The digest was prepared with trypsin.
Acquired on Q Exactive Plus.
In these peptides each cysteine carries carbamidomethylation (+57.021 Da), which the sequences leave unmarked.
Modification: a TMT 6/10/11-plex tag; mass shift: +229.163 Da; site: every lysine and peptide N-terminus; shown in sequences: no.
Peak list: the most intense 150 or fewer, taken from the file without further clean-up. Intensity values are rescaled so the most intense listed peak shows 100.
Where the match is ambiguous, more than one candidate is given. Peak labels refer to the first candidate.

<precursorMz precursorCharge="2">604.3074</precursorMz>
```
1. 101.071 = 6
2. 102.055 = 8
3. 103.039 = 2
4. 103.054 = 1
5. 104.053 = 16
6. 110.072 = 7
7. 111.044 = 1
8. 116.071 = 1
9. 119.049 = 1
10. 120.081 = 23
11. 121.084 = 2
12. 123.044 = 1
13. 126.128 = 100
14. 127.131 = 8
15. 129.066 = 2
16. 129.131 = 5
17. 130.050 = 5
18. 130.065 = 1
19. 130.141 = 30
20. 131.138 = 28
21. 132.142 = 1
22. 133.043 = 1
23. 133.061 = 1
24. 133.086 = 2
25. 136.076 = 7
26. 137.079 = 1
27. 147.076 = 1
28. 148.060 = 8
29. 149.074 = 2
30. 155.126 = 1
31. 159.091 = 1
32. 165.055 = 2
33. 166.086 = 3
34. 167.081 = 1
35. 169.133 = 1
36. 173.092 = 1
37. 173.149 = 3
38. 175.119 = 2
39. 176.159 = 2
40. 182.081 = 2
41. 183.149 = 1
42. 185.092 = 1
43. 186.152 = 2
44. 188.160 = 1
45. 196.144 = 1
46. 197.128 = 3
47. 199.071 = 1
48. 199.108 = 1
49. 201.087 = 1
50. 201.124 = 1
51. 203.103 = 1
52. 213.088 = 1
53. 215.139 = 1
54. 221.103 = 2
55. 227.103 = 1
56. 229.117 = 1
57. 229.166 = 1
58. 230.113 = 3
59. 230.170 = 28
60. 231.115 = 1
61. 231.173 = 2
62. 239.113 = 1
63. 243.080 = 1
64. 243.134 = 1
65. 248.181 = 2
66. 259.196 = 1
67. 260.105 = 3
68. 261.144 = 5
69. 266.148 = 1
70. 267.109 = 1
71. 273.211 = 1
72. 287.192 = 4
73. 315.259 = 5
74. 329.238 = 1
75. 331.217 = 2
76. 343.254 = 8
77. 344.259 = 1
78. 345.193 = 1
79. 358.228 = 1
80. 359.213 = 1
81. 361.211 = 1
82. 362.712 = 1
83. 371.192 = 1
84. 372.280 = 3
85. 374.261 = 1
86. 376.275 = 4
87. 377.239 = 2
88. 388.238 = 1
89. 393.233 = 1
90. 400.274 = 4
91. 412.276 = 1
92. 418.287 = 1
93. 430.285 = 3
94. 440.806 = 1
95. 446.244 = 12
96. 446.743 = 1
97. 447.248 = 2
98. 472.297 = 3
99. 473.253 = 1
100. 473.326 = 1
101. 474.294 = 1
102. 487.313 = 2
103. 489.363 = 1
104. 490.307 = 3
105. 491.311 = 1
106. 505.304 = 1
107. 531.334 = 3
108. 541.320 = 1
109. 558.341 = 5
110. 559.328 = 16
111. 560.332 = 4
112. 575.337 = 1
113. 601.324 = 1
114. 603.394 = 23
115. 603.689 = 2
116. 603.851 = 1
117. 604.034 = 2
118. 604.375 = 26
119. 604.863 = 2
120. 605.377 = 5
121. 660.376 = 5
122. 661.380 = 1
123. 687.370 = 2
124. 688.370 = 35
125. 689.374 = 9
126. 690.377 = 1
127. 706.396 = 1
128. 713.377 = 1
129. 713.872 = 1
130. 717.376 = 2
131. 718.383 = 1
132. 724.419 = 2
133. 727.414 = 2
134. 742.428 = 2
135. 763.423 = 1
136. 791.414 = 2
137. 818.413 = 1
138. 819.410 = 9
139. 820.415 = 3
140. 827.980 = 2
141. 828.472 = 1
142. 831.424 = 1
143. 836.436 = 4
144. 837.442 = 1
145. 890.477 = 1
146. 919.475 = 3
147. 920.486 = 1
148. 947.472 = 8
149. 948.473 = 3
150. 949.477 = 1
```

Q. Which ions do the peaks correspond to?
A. 148.060 y1 +E; 261.144 y2 +I; 331.217 b1 +T; 446.244 b2 +D; 559.328 b3 +L; 688.370 b4 +E; 819.410 b5 +M; 947.472 b6 +Q; 130.050 y1-H2O; 243.134 y2-H2O; 371.192 y3-H2O; 541.320 b3-H2O; 531.334 a3; 660.376 a4; 791.414 a5; 919.475 a6; 101.071 immonium Q; 102.055 immonium E; 104.053 immonium M; 230.170 intact tag; 126.128 reporter ion; 127.131 reporter ion; 129.131 reporter ion; 130.141 reporter ion; 131.138 reporter ion; 132.142 reporter ion M+1; 231.173 intact tag M+1; 447.248 b2 M+1; 560.332 b3 M+1; 661.380 a4 M+1; 689.374 b4 M+1; 690.377 b4 M+2; 820.415 b5 M+1; 920.486 a6 M+1; 948.473 b6 M+1; 949.477 b6 M+2

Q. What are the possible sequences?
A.
1. TDLEMQIE	almost certain

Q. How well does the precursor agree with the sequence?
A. Theoretical m/z 604.3075; mass error -0.2 ppm.

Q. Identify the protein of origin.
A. Keratin, type I cytoskeletal 16 (KRT16, P08779, Homo sapiens), residues 235 to 242 (shared; other genes: 2).